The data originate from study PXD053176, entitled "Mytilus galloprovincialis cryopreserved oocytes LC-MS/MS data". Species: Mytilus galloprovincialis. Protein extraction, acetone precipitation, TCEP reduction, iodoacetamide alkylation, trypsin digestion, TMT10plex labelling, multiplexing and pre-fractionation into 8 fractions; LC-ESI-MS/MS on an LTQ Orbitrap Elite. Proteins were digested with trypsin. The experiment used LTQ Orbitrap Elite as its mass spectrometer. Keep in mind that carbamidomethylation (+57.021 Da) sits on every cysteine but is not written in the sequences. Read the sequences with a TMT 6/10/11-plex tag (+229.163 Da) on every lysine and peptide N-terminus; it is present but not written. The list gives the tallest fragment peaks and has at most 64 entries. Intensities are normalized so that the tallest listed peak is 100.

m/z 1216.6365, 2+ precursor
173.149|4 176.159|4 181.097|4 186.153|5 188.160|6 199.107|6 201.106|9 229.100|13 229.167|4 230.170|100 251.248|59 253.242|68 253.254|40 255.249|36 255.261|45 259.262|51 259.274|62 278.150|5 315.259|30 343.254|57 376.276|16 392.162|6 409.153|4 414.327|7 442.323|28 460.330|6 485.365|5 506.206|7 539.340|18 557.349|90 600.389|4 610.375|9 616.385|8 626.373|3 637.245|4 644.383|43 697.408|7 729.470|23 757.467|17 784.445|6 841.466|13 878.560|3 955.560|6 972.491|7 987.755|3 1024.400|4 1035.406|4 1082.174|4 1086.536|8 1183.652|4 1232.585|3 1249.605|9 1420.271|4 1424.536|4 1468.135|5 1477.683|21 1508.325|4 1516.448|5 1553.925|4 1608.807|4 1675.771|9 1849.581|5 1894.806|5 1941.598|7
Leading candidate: LVN[Deamidated]SLPTPMYNMGSSAYK, 99%
Elemental formula: C103[13C]8H176N22[15N]2O32S2
Theoretical neutral mass: 2431.2533 Da
Bonds covered: 15 of 17
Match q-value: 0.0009
Neutral mass: 2431.258 Da
Residues whose order the peaks leave open: P6-T7, P8-M9
Fragment ions:
- 230.170: tag ion
- 557.349: b3
- 343.254: b1
- 644.383: b4
- 315.259: a1
- 442.323: b2
- 729.470: a5
- 1477.683: y11
- 539.340: y2
- 757.467: b5
- 376.276: y1
- 841.466: y6
- 610.375: y3
- 1249.605: y9
- 1086.536: y8
- 616.385: a4
- 506.206: internal PMYN
- 697.408: y4
- 972.491: y7
- 414.327: a2
- 784.445: y5
- 955.560: b7
- 392.162: internal PMY
- 637.245: internal PMYNM
- 409.153: internal MYN
- 1183.652: b9
- 1232.585: y9-NH3
- 626.373: b4-H2O